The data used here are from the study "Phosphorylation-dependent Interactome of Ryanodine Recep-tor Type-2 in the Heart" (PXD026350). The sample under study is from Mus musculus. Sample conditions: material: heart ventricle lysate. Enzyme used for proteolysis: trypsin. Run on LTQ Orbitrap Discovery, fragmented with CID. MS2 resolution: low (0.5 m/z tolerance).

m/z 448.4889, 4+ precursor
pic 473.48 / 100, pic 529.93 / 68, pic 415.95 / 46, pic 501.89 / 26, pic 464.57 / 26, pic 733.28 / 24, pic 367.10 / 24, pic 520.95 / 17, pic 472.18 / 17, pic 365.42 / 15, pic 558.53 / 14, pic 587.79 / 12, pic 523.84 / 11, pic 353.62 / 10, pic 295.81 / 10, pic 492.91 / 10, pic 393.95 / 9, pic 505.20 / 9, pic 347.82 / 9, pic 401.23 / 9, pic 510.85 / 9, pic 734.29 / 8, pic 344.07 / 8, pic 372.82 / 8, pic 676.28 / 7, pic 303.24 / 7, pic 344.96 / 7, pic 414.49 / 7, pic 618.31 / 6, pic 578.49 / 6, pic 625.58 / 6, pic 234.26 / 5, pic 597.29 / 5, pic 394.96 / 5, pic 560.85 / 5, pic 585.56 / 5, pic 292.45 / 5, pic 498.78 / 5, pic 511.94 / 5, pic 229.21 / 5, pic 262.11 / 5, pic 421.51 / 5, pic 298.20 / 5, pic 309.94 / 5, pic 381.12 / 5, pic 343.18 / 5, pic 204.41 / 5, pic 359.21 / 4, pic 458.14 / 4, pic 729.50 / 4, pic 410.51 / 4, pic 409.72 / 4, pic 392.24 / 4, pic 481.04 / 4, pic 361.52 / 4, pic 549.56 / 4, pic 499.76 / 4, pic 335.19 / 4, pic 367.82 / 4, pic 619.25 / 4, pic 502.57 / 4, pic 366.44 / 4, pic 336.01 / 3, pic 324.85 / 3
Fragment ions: 262.11: b2, 303.24: y2, 353.62: y9 3+, 365.42: y6 2+, 367.10: b6 2+, 415.95: y7 2+, 472.18: b8-H2O 2+, 473.48: y8 2+, 505.20: b4, 510.85: y13 3+, 520.95: y9-H2O 2+, 529.93: y9 2+, 587.79: y10 2+, 618.31: b5, 729.50: y6, 733.28: b6, 734.29: b6 isotope
Interpretation: (cam)-GFKDLDLDTPSIEKR, probability 0.65